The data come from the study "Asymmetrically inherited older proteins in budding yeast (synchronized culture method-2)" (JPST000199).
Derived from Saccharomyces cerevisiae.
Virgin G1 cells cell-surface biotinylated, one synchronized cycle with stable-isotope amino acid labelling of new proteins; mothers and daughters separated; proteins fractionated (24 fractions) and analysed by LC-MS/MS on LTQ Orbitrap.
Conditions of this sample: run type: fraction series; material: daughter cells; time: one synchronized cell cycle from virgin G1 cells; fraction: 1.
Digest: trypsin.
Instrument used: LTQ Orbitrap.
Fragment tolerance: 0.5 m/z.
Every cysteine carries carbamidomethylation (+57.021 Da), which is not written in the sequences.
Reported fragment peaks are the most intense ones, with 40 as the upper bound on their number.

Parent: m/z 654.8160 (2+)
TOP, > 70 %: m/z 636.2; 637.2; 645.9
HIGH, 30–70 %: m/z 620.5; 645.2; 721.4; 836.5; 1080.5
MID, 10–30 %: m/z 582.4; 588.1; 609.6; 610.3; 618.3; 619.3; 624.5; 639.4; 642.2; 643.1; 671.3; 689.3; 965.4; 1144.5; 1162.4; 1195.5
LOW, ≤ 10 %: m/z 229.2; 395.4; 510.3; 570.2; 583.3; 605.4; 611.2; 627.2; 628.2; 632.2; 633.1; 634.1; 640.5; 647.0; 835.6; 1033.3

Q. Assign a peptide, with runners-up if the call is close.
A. IDDEDTPQLEK[Label:13C(6)] - 99%

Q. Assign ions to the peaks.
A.
645.9,p-H2O(2+)
620.5,y5
1080.5,y9
836.5,y7
721.4,y6
588.1,b5
689.3,b6
671.3,b6-H2O
965.4,y8
1195.5,y10
395.4,y3
229.2,b2
570.2,b5-H2O

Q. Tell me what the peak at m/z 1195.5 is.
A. The annotation at m/z 1195.5 is y10, which stands for the last 10 residues (DDEDTPQLEK), charge 1+.

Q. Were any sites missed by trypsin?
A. No missed sites.

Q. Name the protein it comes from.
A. DNA polymerase delta catalytic subunit (POL3, P15436), residues 14 to 24.